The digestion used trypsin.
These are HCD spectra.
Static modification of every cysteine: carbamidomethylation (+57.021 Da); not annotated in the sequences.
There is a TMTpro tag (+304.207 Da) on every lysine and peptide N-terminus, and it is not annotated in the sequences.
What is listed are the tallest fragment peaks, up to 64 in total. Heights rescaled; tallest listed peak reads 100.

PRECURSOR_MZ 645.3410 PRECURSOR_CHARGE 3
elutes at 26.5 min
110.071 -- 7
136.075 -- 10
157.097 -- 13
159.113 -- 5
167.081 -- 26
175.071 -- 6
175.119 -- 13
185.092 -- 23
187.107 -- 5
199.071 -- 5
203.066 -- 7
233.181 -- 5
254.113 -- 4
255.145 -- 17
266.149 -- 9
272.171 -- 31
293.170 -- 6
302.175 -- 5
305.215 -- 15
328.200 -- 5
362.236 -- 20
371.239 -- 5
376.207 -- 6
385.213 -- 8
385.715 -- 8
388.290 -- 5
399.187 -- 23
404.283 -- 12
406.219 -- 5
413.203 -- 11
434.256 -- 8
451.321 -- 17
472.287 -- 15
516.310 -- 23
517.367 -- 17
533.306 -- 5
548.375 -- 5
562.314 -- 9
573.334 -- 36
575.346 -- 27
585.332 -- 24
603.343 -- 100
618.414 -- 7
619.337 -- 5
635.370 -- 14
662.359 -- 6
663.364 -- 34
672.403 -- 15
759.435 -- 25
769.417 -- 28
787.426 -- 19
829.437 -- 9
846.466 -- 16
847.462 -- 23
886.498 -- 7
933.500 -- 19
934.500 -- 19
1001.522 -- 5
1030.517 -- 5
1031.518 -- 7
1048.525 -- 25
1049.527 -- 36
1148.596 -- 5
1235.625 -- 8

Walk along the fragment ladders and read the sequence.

Precursor (3+) at m/z 645.3410: neutral mass 1933.001 Da.

y ions: C-terminus first, starting mass water plus a proton (19.018):
y1 175.119: +156.101 = R
y2 272.171: +97.052 = P
y3 371.239: +99.068 = V
y4 472.287: +101.048 = T
y5 573.334: +101.047 = T
y6 672.403: +99.069 = V
y7 759.435: +87.032 = S
y8 846.466: +87.031 = S
y9 933.500: +87.034 = S
y10 1048.525: +115.025 = D
Step from the final y ion to the whole peptide (MH+): 885.48 = an open gap

b series, N-terminal residue first, counted from a proton (1.007):
b1 362.236: +361.229 = G with the terminal +304.21
b3 516.310: +154.074 = a gap consistent with G + P
b4 603.343: +87.033 = S
b6 787.426: +184.083 = a gap consistent with P + S
b7 886.498: +99.072 = V
b8 1001.522: +115.024 = D

These singly charged ions give only part of the sequence: G{154.074}S{184.083}VDSSSVTTVPR.

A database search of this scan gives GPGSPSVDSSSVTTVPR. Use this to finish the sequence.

- PG: calculated 154.074, observed 154.074
- PS: calculated 184.085, observed 184.083
Its calculated mass is 1933.008 Da, and the precursor gives 1933.001.

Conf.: 99%
Peak annotations: internal SP-CO 157.097 | internal SV-CO 159.113 | internal SP-H2O 167.081 | internal SS 175.071 | y1 175.119 | internal SP 185.092 | internal SV 187.107 | internal DS 203.066 | y2-NH3 255.145 | y2 272.171 | tag ion 305.215 | b1 362.236 | y3 371.239 | internal PSVD 399.187 | y4 472.287 | b3 516.310 | y5 573.334 | a4 575.346 | b4-H2O 585.332 | b4 603.343 | y6 672.403 | y7 759.435 | b6-H2O 769.417 | b6 787.426 | y8-NH3 829.437 | y8 846.466 | b7 886.498 | y9 933.500 | y9 isotope 934.500 | b8 1001.522 | y10-H2O 1030.517 | y10-H2O isotope 1031.518 | y10 1048.525